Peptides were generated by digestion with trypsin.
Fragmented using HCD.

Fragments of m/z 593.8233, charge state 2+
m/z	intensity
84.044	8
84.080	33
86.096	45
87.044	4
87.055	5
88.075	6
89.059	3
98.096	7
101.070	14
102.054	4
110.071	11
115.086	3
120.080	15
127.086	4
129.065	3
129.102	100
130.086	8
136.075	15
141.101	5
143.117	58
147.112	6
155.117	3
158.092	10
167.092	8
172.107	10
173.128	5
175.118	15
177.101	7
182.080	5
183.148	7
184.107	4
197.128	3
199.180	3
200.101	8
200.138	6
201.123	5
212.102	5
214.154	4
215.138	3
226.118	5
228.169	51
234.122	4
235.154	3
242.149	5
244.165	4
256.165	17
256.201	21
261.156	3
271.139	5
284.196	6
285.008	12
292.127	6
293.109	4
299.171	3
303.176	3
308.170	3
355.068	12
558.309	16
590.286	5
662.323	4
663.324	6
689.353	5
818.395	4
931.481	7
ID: (cam)-VVLEVASEAGR
Confidence in the match: favoured, 70%
Neutral mass: 1185.632 Da
What each peak is: 129.102 [a1], 228.169 [a2], 86.096 [immonium L/I], 256.165 [b2], 175.118 [y1], 158.092 [y1-NH3], 84.044 [immonium E-H2O], 931.481 [y9], 689.353 [y7], 590.286 [y6], 818.395 [y8], 102.054 [immonium E], 303.176 [y3]